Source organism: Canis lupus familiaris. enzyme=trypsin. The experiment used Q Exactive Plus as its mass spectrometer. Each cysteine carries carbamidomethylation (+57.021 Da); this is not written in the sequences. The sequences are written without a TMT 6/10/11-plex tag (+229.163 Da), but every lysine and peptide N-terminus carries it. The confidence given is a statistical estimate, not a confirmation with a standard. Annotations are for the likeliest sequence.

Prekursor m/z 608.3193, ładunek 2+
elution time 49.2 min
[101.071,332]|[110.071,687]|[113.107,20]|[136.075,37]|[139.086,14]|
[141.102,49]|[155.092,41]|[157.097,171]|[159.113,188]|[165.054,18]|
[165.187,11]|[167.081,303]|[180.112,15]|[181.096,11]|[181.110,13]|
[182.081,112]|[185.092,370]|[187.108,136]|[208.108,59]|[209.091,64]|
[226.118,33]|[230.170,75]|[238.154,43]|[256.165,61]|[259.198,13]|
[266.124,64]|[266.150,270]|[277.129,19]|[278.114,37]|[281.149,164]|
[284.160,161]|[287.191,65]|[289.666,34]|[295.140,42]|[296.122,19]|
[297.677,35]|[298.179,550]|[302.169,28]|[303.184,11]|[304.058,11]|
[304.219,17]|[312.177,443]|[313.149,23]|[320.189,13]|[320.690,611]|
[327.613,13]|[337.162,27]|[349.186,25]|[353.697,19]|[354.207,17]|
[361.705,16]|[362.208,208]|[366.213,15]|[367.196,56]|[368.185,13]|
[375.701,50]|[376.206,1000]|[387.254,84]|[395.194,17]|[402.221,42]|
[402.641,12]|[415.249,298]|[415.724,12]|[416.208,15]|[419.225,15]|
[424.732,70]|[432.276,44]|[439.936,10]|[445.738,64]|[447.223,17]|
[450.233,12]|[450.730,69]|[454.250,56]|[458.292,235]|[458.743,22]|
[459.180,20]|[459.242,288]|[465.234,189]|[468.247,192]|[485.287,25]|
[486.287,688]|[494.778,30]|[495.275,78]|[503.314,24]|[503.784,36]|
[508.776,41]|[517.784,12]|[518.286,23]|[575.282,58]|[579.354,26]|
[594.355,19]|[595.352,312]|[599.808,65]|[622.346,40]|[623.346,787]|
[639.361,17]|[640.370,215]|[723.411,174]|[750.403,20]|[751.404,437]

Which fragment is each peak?
101.07  Imm-Q
110.07  Imm-H
136.08  Imm-Y
157.10  internal PS-CO
159.11  internal SV-CO
167.08  internal PS-H2O
182.08  y1
185.09  internal PS
187.11  internal SV
226.12  internal QP
230.17  whole tag
259.20  a1
266.12  internal HQ
266.15  internal PSV-H2O
281.15  y2
284.16  internal PSV
287.19  b1
295.14  internal QPS-H2O
312.18  b4²⁺
313.15  internal QPS
337.16  internal QAH
367.20  b5-H2O²⁺
368.19  y3
376.21  b5²⁺
387.25  a2
415.25  b2
415.72  b6-H2O²⁺
424.73  b6²⁺
447.22  y4-H2O
458.29  a3
459.24  b7-H2O²⁺
465.23  y4
468.25  b7²⁺
486.29  b3
508.78  b8-H2O²⁺
517.78  b8²⁺
575.28  y5-H2O
595.35  a4
599.81  precursor-NH3²⁺
623.35  b4
723.41  a5
751.40  b5

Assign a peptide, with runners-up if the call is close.
GQAHQPSVY [very high]